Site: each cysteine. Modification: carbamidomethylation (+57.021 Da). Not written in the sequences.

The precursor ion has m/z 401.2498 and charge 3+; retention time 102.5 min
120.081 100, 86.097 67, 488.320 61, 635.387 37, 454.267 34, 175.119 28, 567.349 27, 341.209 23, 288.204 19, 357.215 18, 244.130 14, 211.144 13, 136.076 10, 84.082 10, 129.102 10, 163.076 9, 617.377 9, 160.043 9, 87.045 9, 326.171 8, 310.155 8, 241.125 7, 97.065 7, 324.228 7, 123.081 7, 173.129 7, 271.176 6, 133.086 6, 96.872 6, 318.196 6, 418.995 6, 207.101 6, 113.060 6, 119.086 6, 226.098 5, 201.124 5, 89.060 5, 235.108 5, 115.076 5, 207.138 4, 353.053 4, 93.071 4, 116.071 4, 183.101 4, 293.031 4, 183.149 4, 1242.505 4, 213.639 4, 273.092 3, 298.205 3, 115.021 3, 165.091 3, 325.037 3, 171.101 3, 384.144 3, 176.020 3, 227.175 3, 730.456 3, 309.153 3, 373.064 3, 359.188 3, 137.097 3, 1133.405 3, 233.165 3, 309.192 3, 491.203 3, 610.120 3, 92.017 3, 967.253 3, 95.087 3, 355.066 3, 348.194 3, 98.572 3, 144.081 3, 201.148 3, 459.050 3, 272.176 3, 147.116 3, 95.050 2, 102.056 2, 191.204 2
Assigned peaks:
175.119 → y1 +R
288.204 → y2 +L
201.148 → y3²⁺ +I
488.320 → y4 +S
635.387 → y5 +F
318.196 → y5²⁺
244.130 → b2 +KD
454.267 → b4 +PL
567.349 → b5 +L
271.176 → y2-NH3
617.377 → y5-H2O
309.192 → y5-H2O²⁺
730.456 → y6-H2O
173.129 → SI-CO internal
183.149 → PL-CO internal
201.124 → SI internal
211.144 → PL internal
227.175 → LL internal
235.108 → FS internal
324.228 → PLL internal
326.171 → DPL internal
348.194 → LFS internal
84.082 → Imm-K-NH3
86.097 → Imm-L/I
120.081 → Imm-F
Candidates:
1. KDPLLFSILR 0.99
Modifications: none | Monoisotopic mass: 1200.7230 Da | Protein's organism: Saccharomyces cerevisiae | Residues the ladder does not order: K1-D2, P3-L4

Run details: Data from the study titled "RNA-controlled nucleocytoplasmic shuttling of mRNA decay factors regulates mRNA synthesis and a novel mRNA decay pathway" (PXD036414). The sample material stems from Saccharomyces cerevisiae. The sample: treatment: anti-FLAG pull-down (bait Xrn1-FLAG); extract: SDS-PAGE in-gel tryptic digest. Enzymatic digestion was performed using trypsin. The spectra come from Q Exactive, and fragmentation was by HCD.